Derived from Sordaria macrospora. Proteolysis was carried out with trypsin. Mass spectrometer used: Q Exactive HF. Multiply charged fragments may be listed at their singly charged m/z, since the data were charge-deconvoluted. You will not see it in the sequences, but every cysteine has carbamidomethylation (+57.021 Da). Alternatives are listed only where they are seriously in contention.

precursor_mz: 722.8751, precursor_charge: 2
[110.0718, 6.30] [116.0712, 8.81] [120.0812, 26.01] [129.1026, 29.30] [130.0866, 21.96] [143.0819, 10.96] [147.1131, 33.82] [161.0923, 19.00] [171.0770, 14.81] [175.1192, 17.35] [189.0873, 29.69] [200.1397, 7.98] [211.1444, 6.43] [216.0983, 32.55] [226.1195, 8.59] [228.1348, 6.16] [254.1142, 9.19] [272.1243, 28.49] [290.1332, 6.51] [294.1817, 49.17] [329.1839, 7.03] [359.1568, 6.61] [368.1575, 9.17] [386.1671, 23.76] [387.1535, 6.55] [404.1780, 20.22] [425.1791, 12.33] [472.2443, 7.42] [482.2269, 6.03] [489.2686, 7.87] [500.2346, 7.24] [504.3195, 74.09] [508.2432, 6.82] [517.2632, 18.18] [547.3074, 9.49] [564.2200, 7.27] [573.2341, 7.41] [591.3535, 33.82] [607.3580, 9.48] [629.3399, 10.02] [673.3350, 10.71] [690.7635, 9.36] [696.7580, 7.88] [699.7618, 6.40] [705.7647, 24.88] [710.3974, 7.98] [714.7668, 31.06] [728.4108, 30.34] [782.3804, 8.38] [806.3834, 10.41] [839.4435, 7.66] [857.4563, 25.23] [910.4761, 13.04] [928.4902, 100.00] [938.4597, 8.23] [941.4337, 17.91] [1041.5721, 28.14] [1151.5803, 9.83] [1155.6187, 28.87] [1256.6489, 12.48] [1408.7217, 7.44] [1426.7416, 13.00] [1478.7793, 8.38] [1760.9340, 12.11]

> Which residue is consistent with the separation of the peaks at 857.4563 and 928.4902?
The residue mass of alanine (A) is 71.0371, which matches the gap of 71.0339.

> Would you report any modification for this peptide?
Nope.

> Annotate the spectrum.
mz,ion
147.1131,y_1 +K
294.1817,y_2 +F
504.3195,y_4 +PL
591.3535,y_5 +S
728.4108,y_6 +H
857.4563,y_7 +E
928.4902,y_8 +A
1041.5721,y_9 +I
1155.6187,y_10 +N
189.0873,b_2 +ST
290.1332,b_3 +T
404.1780,b_4 +N
517.2632,b_5 +I
941.4337,b_9
1151.5803,b_11 +PL
129.1026,y_1-H2O
130.0866,y_1-NH3
710.3974,y_6-H2O
839.4435,y_7-H2O
910.4761,y_8-H2O
171.0770,b_2-H2O
272.1243,b_3-H2O
386.1671,b_4-H2O
387.1535,b_4-NH3
500.2346,b_5-NH3
161.0923,a_2
489.2686,a_5
200.1397,NI-CO internal
211.1444,PL internal
216.0983,TN internal
228.1348,NI internal
329.1839,TNI internal
425.1791,AEHS internal
110.0718,Imm-H
120.0812,Imm-F

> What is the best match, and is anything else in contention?
STTNIAEHSPLFK - secure, 99%

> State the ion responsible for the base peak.
The signal at m/z 928.4902 is annotated y_8: the last 8 residues (AEHSPLFK), charge 1+.

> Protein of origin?
glucokinase (SMACR_01265, A0A8S8ZXR2), residues 542 to 554.

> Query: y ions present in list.
y1, y2, y4, y5, y6, y7, y8, y9 and y10.